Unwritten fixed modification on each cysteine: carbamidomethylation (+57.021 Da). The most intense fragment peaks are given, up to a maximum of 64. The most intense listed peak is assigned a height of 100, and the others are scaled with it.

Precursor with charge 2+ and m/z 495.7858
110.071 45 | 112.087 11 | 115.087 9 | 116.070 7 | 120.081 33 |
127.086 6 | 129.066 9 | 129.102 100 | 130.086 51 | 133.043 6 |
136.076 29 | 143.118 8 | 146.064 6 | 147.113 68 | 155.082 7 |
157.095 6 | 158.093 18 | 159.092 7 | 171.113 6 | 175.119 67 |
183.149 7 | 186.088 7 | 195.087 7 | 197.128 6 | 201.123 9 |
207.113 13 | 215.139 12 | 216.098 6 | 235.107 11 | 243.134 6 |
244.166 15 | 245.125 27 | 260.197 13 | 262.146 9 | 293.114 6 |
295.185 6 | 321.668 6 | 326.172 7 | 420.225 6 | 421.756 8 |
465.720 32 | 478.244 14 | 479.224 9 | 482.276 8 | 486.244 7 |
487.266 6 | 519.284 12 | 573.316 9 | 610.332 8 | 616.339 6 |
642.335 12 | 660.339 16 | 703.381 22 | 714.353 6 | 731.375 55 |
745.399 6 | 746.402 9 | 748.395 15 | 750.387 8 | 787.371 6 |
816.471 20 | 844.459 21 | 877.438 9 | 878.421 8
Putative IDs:
- KGYGIPDLK (prob. 75%)
Matched peaks:
129.10,y1-H2O
130.09,y1-NH3
136.08,Y immonium
147.11,y1
260.20,y2
326.17,internal IPD
487.27,parent-NH3 2+
616.34,b6
703.38,a7
714.35,b7-NH3
731.38,b7
844.46,b8

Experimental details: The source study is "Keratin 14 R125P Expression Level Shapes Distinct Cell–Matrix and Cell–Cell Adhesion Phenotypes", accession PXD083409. The origin of the sample is Homo sapiens. The sample: material: integrin adhesion complexes from keratinocytes; time: 72 h culture; extract: DTBP-crosslinked integrin adhesion complex isolation, in-gel trypsin digestion. Proteolytic enzyme: trypsin. Measurements were performed with Q Exactive HF as the instrument.